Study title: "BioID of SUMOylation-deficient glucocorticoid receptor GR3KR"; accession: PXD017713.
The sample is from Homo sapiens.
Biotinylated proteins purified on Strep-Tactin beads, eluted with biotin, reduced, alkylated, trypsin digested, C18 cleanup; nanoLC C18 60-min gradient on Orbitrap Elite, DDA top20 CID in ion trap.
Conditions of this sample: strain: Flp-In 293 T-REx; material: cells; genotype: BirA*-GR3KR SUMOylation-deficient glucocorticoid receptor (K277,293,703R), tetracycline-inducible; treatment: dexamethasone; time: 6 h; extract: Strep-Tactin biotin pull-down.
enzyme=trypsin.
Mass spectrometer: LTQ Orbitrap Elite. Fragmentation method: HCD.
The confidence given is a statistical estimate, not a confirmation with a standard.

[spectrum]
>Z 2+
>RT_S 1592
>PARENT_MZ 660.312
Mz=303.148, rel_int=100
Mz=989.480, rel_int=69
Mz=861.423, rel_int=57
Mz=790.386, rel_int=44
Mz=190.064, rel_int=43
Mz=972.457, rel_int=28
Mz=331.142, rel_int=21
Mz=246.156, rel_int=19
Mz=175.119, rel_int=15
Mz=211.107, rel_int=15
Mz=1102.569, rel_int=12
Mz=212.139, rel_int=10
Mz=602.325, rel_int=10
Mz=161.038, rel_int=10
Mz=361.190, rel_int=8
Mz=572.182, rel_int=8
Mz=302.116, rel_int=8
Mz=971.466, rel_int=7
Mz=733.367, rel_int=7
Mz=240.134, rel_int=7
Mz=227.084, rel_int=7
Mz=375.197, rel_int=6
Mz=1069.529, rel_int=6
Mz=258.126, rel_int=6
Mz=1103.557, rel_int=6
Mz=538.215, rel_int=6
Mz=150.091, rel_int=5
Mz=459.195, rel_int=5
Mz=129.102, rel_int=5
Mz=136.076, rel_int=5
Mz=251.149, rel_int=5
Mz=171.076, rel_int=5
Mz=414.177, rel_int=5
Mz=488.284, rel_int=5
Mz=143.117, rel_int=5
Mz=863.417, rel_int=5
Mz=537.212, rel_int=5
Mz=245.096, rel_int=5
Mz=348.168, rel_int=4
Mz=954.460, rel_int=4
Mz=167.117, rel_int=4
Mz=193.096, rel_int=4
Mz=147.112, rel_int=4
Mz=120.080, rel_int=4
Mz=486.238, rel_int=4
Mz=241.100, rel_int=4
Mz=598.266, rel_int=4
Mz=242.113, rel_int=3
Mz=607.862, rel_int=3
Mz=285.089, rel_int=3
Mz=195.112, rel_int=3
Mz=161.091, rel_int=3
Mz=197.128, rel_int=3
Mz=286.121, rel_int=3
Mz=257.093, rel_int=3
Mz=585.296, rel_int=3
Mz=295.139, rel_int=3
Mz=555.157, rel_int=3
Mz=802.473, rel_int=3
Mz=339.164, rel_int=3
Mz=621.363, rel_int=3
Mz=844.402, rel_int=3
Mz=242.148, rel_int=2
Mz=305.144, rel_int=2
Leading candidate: (+57.02)-C(+57.02)LQAGMNLEAR, probability 0.70
Peak identities: 303.148: a2, 989.480: y9, 861.423: y8, 790.386: y7, 190.064: a1, 972.457: y9-17, 331.142: b2, 246.156: y2, 175.119: y1, 1102.569: y10, 602.325: y5, 971.466: y9-18, 733.367: y6, 375.197: y3, 488.284: y4, 486.238: y9-18(2+), 585.296: y5-17, 844.402: y8-17, 242.148: internal LQ